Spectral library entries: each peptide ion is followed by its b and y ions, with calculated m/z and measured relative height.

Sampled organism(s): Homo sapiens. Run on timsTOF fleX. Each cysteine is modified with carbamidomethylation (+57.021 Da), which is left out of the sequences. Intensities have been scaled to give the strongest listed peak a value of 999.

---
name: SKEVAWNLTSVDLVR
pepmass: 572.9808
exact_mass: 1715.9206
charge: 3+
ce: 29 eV
peak_mz: [815.405,902.531,928.489,1016.573,1029.536]
rel_int: [603,861,999,379,207]
ann: ["b7","y8","b8","y9","b9"]

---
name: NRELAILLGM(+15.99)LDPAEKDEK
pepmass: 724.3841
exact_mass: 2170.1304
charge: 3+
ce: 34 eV
peak_mz: [810.483,816.410,923.567,931.437,948.498,980.589,1013.020,1044.521]
rel_int: [320,146,280,360,999,599,626,146]
ann: ["b7","y7","b8","y8","b17²⁺","b9","b18²⁺","y9"]

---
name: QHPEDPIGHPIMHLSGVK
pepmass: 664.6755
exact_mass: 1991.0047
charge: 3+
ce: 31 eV
peak_mz: [863.951,874.405,884.502,981.555,1011.464]
rel_int: [999,447,171,455,390]
ann: ["y16²⁺","b8","y8","y9","b9"]

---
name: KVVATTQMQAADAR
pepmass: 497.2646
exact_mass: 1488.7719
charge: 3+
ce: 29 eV
peak_mz: [582.277,859.471,890.415,987.529,991.463]
rel_int: [412,159,349,919,999]
ann: ["y11²⁺","b8","y8","b9","y9"]

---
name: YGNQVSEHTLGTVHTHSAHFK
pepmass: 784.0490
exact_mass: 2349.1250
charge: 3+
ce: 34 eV
peak_mz: [778.337,786.905,881.419,894.942,944.477,1028.983,1094.038,1102.517]
rel_int: [595,119,714,464,666,392,452,999]
ann: ["b7","y14²⁺","b16²⁺","y16²⁺","y17²⁺","b19²⁺","y20²⁺","b20²⁺"]

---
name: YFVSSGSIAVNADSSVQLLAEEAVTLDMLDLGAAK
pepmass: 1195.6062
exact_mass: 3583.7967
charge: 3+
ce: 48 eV
peak_mz: [841.409,912.446,933.471,937.003,1011.515,1046.555,1147.603,1195.112,1196.595,1317.708]
rel_int: [566,183,400,416,716,749,350,999,649,783]
ann: ["b8","b9","y9","y18²⁺","b10","y10","y11","y23²⁺","b12","y13"]

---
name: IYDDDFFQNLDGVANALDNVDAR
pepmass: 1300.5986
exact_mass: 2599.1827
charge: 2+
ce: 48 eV
peak_mz: [769.304,802.405,873.442,1044.431,1058.522]
rel_int: [999,728,770,583,541]
ann: ["b6","y7","y8","b8","y10"]

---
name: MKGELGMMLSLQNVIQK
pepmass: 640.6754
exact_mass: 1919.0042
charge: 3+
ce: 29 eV
peak_mz: [823.427,842.509,878.393,929.541,991.477,1042.625]
rel_int: [737,999,819,573,802,360]
ann: ["b15²⁺","y7","b8","y8","b9","y9"]

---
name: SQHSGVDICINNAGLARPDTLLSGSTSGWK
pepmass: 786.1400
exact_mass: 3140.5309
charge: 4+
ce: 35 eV
peak_mz: [711.306,824.390,873.463,908.981,922.463,966.003,984.420,1023.024,1035.547,1097.504,1110.545]
rel_int: [74,310,290,999,358,472,81,763,88,263,74]
ann: ["b7","b8","y17²⁺","y18²⁺","y9","y19²⁺","b9","y20²⁺","y10","b10","b21²⁺"]

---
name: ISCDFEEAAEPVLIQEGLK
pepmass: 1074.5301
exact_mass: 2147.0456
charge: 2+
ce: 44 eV
peak_mz: [881.335,952.372,996.609,1023.409,1125.651,1152.451,1196.688]
rel_int: [999,584,980,659,867,584,245]
ann: ["b7","b8","y9","b9","y10","b10","y11"]